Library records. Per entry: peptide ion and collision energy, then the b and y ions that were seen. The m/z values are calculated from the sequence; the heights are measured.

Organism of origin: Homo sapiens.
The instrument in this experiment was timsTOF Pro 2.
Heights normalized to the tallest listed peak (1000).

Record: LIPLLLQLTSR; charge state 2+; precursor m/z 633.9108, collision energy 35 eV
1040.646 (1000) y9
830.509 (797) y7
717.425 (681) y6
437.312 (558) b4
363.199 (550) y3
604.341 (402) y5
943.594 (359) y8
476.283 (291) y4
550.396 (223) b5

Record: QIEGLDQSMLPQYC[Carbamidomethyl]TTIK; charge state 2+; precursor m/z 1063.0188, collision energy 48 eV
1010.498 (1000) y8
462.292 (467) y4
541.298 (467) b5
1469.713 (463) y12
1341.654 (362) y11
1002.456 (346) b9
656.325 (335) b6
361.245 (331) y3
428.214 (315) b4
785.386 (307) y6
1123.582 (303) y9
1115.540 (300) b10
1254.622 (234) y10
871.416 (183) b8
1663.745 (156) b14
784.384 (148) b7
913.445 (136) y7

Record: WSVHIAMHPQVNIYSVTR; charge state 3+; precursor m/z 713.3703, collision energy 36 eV
481.737 (1000) b8 2+
852.457 (939) y7
883.462 (903) y15 2+
588.822 (854) y10 2+
738.414 (824) y6
623.330 (812) b5
625.330 (727) y5
657.352 (727) y11 2+
951.526 (636) y8
882.438 (612) b15 2+
962.466 (594) b8
510.246 (558) b4
1079.584 (558) y9
1176.637 (552) y10
825.408 (455) b7
758.390 (430) y13 2+
694.367 (400) b6

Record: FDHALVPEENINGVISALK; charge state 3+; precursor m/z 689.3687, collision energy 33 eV
683.351 (1000) b6
584.283 (697) b5
801.483 (525) y8
576.770 (496) b10 2+
1152.532 (483) b10
692.378 (433) y13 2+
531.350 (403) y5
687.440 (399) y7
1038.489 (344) b9
471.199 (319) b4
780.404 (307) b7
400.162 (277) b3
1157.652 (265) y11
418.266 (219) y4
909.446 (38) b8

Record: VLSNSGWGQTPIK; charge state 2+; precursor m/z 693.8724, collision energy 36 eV
458.297 (1000) y4
1087.553 (859) y10
1287.669 (808) y12
973.510 (763) y9
1174.585 (696) y11
300.192 (682) b3
886.478 (645) y8
643.377 (563) y6
357.250 (496) y3
744.367 (467) b7

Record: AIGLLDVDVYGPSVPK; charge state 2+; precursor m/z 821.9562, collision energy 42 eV
355.234 (1000) b4
1060.567 (946) y10
242.150 (534) b3
846.472 (459) y8
896.509 (459) b9
747.404 (406) y7
1175.594 (365) y11
961.499 (331) y9
527.319 (162) y5
797.440 (61) b8

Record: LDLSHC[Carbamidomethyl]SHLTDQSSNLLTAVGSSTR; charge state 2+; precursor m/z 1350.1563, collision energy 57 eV
778.405 (1000) y8
507.252 (655) y5
677.358 (468) y7
1420.739 (266) y14
726.324 (232) b6

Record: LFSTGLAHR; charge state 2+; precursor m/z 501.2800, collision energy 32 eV
741.400 (1000) y7
553.320 (852) y5
654.368 (836) y6
312.178 (644) y2
619.345 (589) b6
888.469 (515) y8
496.299 (277) y4
383.215 (99) y3

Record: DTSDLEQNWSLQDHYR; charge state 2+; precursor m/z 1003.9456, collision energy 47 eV
1104.522 (1000) y8
789.326 (912) b7
1475.666 (794) y11
217.082 (743) b2
1089.448 (743) b9
718.327 (618) y5
419.141 (507) b4
532.225 (463) b5
831.411 (463) y6
1346.624 (390) y10
918.443 (74) y7

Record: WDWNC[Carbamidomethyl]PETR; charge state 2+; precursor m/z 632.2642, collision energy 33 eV
962.415 (1000) y7
405.209 (794) y3
502.262 (786) y4
302.114 (763) b2
602.236 (466) b4
776.336 (420) y6
662.293 (344) y5

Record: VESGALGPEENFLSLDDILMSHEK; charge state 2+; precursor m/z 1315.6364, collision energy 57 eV
972.482 (1000) y8
557.293 (933) b6
500.246 (771) y4
444.209 (726) b5
744.371 (667) y6
413.214 (659) y3

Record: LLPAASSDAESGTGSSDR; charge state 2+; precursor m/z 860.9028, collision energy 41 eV
1494.630 (1000) y16
466.302 (828) b5
966.412 (783) y10
679.301 (713) y7
766.333 (548) y8
1326.540 (503) y14
1255.503 (369) y13
895.375 (363) y9
553.334 (312) b6
1042.505 (293) b11
1257.596 (248) b14
622.279 (217) y6